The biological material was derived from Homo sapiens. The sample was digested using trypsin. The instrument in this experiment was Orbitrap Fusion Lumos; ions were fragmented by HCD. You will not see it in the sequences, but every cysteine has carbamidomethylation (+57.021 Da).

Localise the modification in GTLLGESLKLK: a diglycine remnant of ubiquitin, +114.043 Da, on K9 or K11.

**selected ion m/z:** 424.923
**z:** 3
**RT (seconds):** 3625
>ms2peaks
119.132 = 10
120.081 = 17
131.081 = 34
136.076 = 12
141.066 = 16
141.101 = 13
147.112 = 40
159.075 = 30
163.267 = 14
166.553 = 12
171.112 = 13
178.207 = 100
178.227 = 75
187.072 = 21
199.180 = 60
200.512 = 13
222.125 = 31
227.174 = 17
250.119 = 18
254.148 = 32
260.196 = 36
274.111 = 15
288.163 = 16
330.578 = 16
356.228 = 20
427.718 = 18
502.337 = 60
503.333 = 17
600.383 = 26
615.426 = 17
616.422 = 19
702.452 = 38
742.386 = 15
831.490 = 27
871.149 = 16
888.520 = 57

Modified at K9: GTLLGESLK[+114.0429]LK. The ion evidence from y1 at 147.112 and y2 at 260.196 matches a modified K9 and not a modification on K11.

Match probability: 99%
Annotation: y1 (147.112), y2 (260.196), y3 (502.337), y4 (615.426), y5 (702.452), y6 (831.490), y7 (888.520), b2 (159.075), b2-H2O (141.066), b3-H2O (254.148), a2 (131.081)